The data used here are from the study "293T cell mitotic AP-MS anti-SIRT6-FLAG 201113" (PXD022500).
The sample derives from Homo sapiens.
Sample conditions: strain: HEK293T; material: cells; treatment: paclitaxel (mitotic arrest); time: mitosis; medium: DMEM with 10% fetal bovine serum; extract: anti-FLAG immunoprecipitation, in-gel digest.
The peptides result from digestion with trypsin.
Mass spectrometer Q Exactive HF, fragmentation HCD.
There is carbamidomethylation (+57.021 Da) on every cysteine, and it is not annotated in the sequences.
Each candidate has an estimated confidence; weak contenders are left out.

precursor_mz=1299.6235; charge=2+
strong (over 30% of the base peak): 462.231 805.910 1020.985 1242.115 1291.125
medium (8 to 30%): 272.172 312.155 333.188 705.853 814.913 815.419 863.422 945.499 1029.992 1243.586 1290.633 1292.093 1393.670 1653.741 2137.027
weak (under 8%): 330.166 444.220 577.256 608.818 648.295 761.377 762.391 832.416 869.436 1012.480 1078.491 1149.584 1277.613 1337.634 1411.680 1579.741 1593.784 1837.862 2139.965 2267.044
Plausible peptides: unidentified
Neutral mass: 2597.232 Da